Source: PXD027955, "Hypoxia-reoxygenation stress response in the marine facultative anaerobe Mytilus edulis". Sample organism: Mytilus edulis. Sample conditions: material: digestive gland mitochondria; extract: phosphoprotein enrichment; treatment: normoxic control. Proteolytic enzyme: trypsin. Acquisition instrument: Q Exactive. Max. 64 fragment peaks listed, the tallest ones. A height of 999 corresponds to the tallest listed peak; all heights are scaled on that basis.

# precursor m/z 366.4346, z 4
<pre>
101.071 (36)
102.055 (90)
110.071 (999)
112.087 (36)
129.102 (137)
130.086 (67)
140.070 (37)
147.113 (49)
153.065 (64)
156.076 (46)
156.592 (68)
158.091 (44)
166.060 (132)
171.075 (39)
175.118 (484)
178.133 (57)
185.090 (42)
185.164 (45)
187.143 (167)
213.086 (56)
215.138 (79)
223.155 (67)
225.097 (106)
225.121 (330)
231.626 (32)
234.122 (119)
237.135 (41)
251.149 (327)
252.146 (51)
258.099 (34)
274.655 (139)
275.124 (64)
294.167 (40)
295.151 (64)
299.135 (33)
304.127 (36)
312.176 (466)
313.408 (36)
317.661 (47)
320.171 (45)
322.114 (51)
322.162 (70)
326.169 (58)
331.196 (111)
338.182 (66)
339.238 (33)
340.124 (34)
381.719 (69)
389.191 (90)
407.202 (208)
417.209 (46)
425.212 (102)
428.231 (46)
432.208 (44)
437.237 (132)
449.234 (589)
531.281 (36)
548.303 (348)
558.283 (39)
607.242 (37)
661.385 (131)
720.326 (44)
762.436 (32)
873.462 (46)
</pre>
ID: LHSSM[Oxidation]ETLVHHR, 99%
Theoretical neutral mass: 1461.7147 Da
Error: -3.7 ppm
Matched intensity: 76%
Cleavages seen: 9 of 11
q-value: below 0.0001
Peak identities:
<pre>
101.071 (36) = ?
102.055 (90) = imm. E
110.071 (999) = imm. H
112.087 (36) = imm. R-NH3
129.102 (137) = ?
130.086 (67) = ?
140.070 (37) = ?
147.113 (49) = ?
153.065 (64) = ?
156.076 (46) = ?
156.592 (68) = y2++
158.091 (44) = y1-NH3
166.060 (132) = ?
171.075 (39) = ?
175.118 (484) = y1
178.133 (57) = ?
185.090 (42) = ?
185.164 (45) = ?
187.143 (167) = int(TL-CO)
213.086 (56) = ?
215.138 (79) = int(TL)
223.155 (67) = a2
225.097 (106) = int(HS)
225.121 (330) = y3++
231.626 (32) = ?
234.122 (119) = ?
237.135 (41) = int(VH)
251.149 (327) = b2
252.146 (51) = ?
258.099 (34) = ?
274.655 (139) = y4++
275.124 (64) = int(HH)
294.167 (40) = y2-H2O
295.151 (64) = y2-NH3
299.135 (33) = ?
304.127 (36) = ?
312.176 (466) = y2
313.408 (36) = ?
317.661 (47) = ?
320.171 (45) = b3-H2O
322.114 (51) = ?
322.162 (70) = ?
326.169 (58) = ?
331.196 (111) = y5++
338.182 (66) = b3
339.238 (33) = ?
340.124 (34) = ?
381.719 (69) = y6++
389.191 (90) = ?
407.202 (208) = b4-H2O
417.209 (46) = ?
425.212 (102) = b4
428.231 (46) = ?
432.208 (44) = y3-NH3
437.237 (132) = y7-H2O++
449.234 (589) = y3
531.281 (36) = y4-NH3
548.303 (348) = y4
558.283 (39) = ?
607.242 (37) = ?
661.385 (131) = y5
720.326 (44) = ?
762.436 (32) = y6
873.462 (46) = y7-H2O
</pre>